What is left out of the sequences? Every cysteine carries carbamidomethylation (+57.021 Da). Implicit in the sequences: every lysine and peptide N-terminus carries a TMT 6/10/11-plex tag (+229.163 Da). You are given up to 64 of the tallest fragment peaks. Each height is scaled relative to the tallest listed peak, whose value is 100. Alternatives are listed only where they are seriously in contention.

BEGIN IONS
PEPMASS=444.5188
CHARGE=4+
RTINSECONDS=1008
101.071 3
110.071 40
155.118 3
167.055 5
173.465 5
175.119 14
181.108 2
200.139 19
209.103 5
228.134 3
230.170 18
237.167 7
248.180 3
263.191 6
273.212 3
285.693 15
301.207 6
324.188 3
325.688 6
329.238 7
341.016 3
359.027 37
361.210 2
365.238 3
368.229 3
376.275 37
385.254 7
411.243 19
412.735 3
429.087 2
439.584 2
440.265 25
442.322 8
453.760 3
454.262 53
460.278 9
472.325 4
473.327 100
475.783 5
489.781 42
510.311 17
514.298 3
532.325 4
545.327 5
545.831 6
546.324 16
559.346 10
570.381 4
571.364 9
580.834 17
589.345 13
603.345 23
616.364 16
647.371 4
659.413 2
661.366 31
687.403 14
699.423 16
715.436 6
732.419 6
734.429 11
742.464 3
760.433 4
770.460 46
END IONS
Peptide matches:
* VLEQAHALNPPK: 0.99
Modifications: only the fixed ones
Explained intensity: 61%
Organism: Chaetomium thermophilum
Measured neutral mass: 1774.046 Da
Order not fixed by the main ion series: none
Annotated peaks: 473.327 is y2, 454.262 is b6(2+), 770.460 is b5, 489.781 is b7(2+), 110.071 is immonium H, 376.275 is y1, 440.265 is p-17(4+), 603.345 is b9(2+), 200.139 is int LN-28, 230.170 is intact tag, 546.324 is b8(2+), 699.423 is b4, 285.693 is y3(2+), 571.364 is b3, 442.322 is b2, 237.167 is y2(2+), 329.238 is b1, 209.103 is int AH, 570.381 is y3, 742.464 is a5, 228.134 is int LN, 101.071 is immonium Q, 181.108 is int AH-28

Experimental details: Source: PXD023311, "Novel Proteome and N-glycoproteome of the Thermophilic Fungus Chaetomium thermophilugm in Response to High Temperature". Organism(s): Thermochaetoides thermophila. The sample: strain: CGMCC 3.17990; material: mycelium; medium: CCM medium; time: 3 days growth; temperature: 30, 50 and 55 °C mixed in one TMT set; fraction: 10. Protein digestion was performed with trypsin. The spectra come from Q Exactive Plus, and fragmentation was by HCD.